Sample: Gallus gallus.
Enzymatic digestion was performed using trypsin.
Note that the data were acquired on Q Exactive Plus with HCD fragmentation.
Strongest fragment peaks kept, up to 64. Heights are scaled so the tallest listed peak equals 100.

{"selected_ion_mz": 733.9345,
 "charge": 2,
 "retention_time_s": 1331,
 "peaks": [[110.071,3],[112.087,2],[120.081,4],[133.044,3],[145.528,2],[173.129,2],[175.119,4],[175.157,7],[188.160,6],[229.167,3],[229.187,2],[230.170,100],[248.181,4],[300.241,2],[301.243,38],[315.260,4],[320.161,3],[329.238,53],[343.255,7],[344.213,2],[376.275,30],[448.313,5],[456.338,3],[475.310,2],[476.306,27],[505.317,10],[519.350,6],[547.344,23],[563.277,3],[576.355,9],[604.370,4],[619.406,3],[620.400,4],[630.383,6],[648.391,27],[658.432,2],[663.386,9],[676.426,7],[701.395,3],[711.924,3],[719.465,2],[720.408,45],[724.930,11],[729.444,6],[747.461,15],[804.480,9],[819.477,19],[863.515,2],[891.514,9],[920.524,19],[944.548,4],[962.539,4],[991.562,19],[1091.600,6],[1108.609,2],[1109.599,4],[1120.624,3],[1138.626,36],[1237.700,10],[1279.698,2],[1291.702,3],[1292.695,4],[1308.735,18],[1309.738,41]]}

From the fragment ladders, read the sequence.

The 2+ precursor ion, m/z 733.9345, has neutral mass 1465.854 Da.

Here is the y series, read from the C-terminus and starting from water plus a proton (19.018):
y1 376.275: +357.257 = K(+229.16)
y2 505.317: +129.042 = E
y3 576.355: +71.038 = A
y4 663.386: +87.031 = S
y5 720.408: +57.022 = G
y6 819.477: +99.069 = V
y7 920.524: +101.047 = T
y8 991.562: +71.038 = A
y9 1138.626: +147.064 = F
MH+ - last y ion: 328.24 = V with the terminal +229.16

b fragments, read from the N-terminus, starting with one proton (1.007):
b1 329.238: +328.231 = V with the terminal +229.16
b2 476.306: +147.068 = F
b3 547.344: +71.038 = A
b4 648.391: +101.047 = T
b5 747.461: +99.070 = V
b6 804.480: +57.019 = G
b7 891.514: +87.034 = S
b9 1091.600: +200.086 = a mass that would fit A + E
Gap between the last b ion and the whole peptide (MH+, less water): 357.25 = K(+229.16)

The match is (+229.16)-VFATVGSAEK(+229.16) (calculated mass 1465.855 Da).

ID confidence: high
Peak annotations:
376.275 → y_1
505.317 → y_2
576.355 → y_3
663.386 → y_4
720.408 → y_5
819.477 → y_6
920.524 → y_7
991.562 → y_8
1138.626 → y_9
329.238 → b_1
476.306 → b_2
547.344 → b_3
648.391 → b_4
747.461 → b_5
804.480 → b_6
891.514 → b_7
1091.600 → b_9
1120.624 → y_9-H2O
630.383 → b_4-H2O
729.444 → b_5-H2O
301.243 → a_1
448.313 → a_2
519.350 → a_3
620.400 → a_4
719.465 → a_5
863.515 → a_7
724.930 → prec-H2O++
320.161 → internal FAT
120.081 → immonium F
230.170 → intact tag